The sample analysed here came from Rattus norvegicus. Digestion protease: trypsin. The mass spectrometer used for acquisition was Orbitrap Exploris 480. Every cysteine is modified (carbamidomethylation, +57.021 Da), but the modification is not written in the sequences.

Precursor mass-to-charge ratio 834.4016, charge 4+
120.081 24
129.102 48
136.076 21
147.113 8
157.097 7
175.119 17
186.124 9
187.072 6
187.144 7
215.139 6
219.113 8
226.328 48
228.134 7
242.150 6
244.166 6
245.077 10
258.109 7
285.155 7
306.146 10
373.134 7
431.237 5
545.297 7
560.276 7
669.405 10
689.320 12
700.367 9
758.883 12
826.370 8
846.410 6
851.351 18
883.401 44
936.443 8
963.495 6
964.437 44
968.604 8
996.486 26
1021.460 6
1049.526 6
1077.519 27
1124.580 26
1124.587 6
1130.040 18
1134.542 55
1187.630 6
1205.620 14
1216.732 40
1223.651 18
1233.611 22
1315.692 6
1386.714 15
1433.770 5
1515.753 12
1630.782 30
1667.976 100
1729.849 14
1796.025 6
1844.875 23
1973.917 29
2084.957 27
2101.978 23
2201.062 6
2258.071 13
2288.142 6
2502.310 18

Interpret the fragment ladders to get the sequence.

The precursor sits at m/z 834.4016 with charge 4+, so the neutral mass is 3333.577 Da.

Beginning at water plus a proton (19.018), read the y ions from the C-terminus:
y1 175.119: +156.101 = R
y3 431.237: +256.118 = maybe Q + Q
y4 560.276: +129.039 = E
y5 689.320: +129.044 = E
y7 883.401: +194.081 = tentatively G + H, order unknown
y8 996.486: +113.085 = L/I
y9 1124.580: +128.094 = K
y10 1223.651: +99.071 = V
y11 1386.714: +163.063 = Y
y12 1515.753: +129.039 = E
y13 1630.782: +115.029 = D
y14 1729.849: +99.067 = V
y15 1844.875: +115.026 = D
y16 1973.917: +129.042 = E
y17 2101.978: +128.061 = Q
y18 2201.062: +99.084 = V
y19 2258.071: +57.009 = G
Beyond the last y ion, up to the whole peptide (MH+): 1076.51 = residues left unassigned

b series, N-terminal residue first, counted from a proton (1.007):
b? 187.072: +186.065 = tentatively W, or A + D, or E + G, order unknown
b? 851.351: +664.279 = residues left unassigned
b? 964.437: +113.086 = L/I
b? 1077.519: +113.082 = L/I
b? 1134.542: +57.023 = G
b? 1233.611: +99.069 = V

Sequence with mass gaps: [186.065 Da][664.279 Da]LLGVQEDVDEYVKL[194.081 Da]EE[256.118 Da]R. Any L could be I.

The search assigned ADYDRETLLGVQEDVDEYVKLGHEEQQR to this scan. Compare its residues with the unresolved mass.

186.065: AD, 186.064 by calculation
664.279: YDRET, 664.282 by calculation
194.081: GH, 194.080 by calculation
256.118: QQ, 256.117 by calculation
Its calculated mass is 3333.575 Da, and the precursor gives 3333.577.

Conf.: high
Peak annotations:
129.10,internal-GV-CO
136.08,Y immonium
157.10,internal-GV
175.12,y1
187.07,b2
187.14,internal-TL-CO
215.14,internal-TL
228.13,internal-VQ
245.08,internal-ED
258.11,internal-QE
285.16,internal-GVQ
373.13,internal-QED
431.24,y3
560.28,y4
689.32,y5
851.35,b7
883.40,y7
936.44,a8
964.44,b8
996.49,y8
1049.53,a9
1077.52,b9
1124.58,y9
1134.54,b10
1205.62,a11
1223.65,y10
1233.61,b11
1386.71,y11
1515.75,y12
1630.78,y13
1729.85,y14
1844.88,y15
1973.92,y16
2084.96,y17-NH3
2101.98,y17
2201.06,y18
2258.07,y19